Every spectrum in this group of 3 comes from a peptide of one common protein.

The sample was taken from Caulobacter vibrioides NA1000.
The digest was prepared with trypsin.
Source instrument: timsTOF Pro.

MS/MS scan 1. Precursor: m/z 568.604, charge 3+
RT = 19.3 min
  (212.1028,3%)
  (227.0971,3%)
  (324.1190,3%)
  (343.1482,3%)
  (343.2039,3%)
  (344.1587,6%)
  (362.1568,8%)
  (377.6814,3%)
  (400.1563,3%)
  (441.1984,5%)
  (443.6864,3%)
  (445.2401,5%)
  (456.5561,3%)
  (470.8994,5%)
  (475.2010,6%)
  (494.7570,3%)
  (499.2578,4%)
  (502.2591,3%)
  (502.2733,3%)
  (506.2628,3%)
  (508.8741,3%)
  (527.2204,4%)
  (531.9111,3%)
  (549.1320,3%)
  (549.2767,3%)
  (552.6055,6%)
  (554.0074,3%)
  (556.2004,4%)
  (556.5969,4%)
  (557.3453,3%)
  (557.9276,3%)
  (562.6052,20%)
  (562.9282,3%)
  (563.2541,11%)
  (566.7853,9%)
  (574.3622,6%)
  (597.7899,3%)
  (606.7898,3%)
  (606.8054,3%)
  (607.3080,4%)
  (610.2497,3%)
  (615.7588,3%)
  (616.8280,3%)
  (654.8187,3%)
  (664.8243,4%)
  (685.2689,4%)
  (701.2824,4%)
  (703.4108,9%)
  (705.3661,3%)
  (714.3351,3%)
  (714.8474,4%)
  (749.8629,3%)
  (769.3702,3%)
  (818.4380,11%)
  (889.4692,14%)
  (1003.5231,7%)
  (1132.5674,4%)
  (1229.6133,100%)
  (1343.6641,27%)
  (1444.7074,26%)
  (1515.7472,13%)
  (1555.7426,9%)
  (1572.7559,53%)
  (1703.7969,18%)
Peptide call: MGATNPENADEGTIRK 0.99
Fragment ions: 1229.6133 = y11, 1572.7559 = y15, 1343.6641 = y12, 1444.7074 = y13, 562.6052 = parent-H2O 3+, 1703.7969 = parent, 889.4692 = y8, 1515.7472 = y14, 818.4380 = y7, 1555.7426 = y15-NH3, 566.7853 = y10 2+, 703.4108 = y6, 1003.5231 = y9, 574.3622 = y5, 475.2010 = b5, 344.1587 = internal-GATN, 445.2401 = y8 2+, 701.2824 = b7, 1132.5674 = y10, 502.2591 = y9 2+, 212.1028 = internal-NP, 714.3351 = y13-NH3 2+, 343.2039 = y6-H2O 2+, 343.1482 = b4-H2O, 749.8629 = y14-NH3 2+, 557.3453 = y5-NH3, 606.7898 = y11-NH3 2+, 562.9282 = parent-NH3 3+

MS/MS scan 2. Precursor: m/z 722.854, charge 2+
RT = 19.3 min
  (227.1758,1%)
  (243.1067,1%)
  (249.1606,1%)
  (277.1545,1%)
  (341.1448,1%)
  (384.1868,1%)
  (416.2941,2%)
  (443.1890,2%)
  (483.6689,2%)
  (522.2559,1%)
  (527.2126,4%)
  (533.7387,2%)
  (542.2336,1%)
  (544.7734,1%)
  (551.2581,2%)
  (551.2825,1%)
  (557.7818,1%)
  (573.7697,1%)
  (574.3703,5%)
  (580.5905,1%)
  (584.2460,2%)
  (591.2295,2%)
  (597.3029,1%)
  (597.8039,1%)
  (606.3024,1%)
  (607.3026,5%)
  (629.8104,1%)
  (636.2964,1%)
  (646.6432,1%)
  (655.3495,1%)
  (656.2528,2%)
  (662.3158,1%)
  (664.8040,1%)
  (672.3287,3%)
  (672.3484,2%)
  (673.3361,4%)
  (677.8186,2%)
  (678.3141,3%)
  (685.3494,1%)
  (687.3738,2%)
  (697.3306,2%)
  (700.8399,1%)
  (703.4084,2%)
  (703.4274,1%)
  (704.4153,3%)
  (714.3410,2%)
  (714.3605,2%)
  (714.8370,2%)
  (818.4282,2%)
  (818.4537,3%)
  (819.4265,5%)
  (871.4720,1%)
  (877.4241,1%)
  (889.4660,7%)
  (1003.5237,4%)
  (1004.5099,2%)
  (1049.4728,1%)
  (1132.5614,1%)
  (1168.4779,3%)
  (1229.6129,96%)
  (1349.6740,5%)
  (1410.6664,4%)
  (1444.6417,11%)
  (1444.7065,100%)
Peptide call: TNPENADEGTIRK 0.99
Fragment ions: 1444.7065 = parent, 1229.6129 = y11, 889.4660 = y8, 574.3703 = y5, 527.2126 = internal-PENAD, 1003.5237 = y9, 672.3287 = y12 2+, 703.4084 = y6, 714.8370 = parent-NH3 2+ M+1, 714.3410 = parent-NH3 2+, 818.4282 = y7, 416.2941 = y3, 656.2528 = internal-PENADE, 341.1448 = internal-NPE, 606.3024 = y11-H2O 2+, 871.4720 = y8-H2O, 557.7818 = y10-H2O 2+, 1132.5614 = y10

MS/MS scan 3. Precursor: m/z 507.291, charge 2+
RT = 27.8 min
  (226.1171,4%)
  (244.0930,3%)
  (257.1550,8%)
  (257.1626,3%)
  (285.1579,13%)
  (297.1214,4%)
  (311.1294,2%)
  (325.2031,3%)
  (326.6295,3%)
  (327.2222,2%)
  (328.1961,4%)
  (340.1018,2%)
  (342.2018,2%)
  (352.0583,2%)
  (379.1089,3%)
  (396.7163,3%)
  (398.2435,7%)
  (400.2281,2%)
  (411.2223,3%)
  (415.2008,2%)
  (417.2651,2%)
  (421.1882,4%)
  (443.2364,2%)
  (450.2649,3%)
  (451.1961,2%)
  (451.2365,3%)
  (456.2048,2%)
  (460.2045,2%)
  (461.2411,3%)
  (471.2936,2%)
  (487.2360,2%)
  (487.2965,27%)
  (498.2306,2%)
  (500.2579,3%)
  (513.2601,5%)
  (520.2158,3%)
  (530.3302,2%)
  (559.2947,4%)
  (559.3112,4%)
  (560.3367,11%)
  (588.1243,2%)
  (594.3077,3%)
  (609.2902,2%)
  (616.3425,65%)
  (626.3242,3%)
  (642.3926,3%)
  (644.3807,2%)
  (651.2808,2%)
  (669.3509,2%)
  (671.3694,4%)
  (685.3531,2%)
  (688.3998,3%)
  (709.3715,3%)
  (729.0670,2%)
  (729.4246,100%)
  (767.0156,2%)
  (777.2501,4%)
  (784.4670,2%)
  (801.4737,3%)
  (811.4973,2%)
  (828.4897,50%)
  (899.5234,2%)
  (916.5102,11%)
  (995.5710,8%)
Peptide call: NAVIEAAGLR 0.99
Fragment ions: 729.4246 = y7, 616.3425 = y6, 828.4897 = y8, 487.2965 = y5, 285.1579 = b3, 398.2435 = b4, 328.1961 = y3-NH3, 450.2649 = y9 2+, 257.1626 = a3, 899.5234 = y9, 342.2018 = internal-VIE, 669.3509 = b7

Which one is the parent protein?
Nucleoside diphosphate kinase (ndk, B8GW43).

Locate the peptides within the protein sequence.
NAVIEAAGLR (23-32), MGATNPENADEGTIRK (89-104), TNPENADEGTIRK (92-104).

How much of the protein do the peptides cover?
The coverage comes to 26 of 139 residues, or 19%.